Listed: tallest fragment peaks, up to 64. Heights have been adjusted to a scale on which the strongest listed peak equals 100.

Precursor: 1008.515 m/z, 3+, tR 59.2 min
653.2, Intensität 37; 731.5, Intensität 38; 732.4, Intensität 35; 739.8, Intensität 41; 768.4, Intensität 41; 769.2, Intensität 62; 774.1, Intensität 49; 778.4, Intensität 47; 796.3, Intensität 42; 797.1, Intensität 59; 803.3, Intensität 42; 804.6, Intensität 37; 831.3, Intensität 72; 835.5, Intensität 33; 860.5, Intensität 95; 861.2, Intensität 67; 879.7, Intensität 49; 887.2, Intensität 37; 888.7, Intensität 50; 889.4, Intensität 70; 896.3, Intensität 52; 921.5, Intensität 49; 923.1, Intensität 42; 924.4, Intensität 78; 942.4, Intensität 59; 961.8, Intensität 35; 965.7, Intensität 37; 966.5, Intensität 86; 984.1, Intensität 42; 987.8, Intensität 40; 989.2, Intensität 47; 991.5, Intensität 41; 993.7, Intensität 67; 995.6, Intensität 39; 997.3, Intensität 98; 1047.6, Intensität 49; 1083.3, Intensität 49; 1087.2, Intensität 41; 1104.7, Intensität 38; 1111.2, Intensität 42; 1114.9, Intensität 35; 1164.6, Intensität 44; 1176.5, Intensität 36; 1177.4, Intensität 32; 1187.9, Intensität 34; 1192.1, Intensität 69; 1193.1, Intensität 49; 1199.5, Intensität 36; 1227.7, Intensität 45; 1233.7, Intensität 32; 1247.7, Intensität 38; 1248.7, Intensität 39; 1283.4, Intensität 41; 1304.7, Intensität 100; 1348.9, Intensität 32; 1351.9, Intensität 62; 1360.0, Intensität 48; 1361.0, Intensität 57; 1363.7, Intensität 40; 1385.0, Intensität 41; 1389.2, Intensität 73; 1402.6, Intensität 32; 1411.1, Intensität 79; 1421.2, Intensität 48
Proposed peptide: no reliable match
Observed mass: 3022.523 Da

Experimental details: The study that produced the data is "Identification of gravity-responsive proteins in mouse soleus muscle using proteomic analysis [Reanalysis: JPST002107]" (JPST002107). Sample species: Mus musculus. The sample: strain: C57BL/6J; material: soleus muscle; treatment: hindlimb unloading. Digestion of the proteins employed trypsin. Spectrometer: LTQ Orbitrap Elite. The fragment scans are low resolution (about ±0.5 m/z).